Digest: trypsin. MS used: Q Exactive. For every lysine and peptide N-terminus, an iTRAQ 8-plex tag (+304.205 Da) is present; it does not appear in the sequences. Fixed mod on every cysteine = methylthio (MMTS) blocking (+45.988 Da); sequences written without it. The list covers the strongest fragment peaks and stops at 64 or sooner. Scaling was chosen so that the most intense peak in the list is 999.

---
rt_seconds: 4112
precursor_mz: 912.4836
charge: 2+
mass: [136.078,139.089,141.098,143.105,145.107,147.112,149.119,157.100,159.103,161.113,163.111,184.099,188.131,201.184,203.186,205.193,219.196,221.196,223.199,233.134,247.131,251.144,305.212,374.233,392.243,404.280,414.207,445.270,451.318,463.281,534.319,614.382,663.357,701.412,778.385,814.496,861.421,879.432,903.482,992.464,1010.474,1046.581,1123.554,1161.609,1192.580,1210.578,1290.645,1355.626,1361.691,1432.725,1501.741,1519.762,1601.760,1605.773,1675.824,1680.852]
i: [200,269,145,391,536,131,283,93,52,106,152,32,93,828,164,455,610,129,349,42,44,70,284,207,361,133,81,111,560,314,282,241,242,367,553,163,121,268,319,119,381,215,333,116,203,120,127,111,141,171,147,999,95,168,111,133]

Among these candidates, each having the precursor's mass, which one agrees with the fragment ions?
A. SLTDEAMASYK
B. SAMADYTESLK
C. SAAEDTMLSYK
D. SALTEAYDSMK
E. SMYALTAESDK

C: SAAEDTMLSYK.

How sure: secure
What each peak is: 305.212 is tag ion, 392.243 is b1, 445.270 is b2-H2O, 451.318 is y1, 463.281 is b2, 534.319 is b3, 614.382 is y2, 663.357 is b4, 701.412 is y3, 778.385 is b5, 814.496 is y4, 861.421 is b6-H2O, 879.432 is b6, 903.482 is p-H2O 2+, 992.464 is b7-H2O, 1010.474 is b7, 1046.581 is y6, 1123.554 is b8, 1161.609 is y7, 1192.580 is b9-H2O, 1210.578 is b9, 1290.645 is y8, 1361.691 is y9, 1432.725 is y10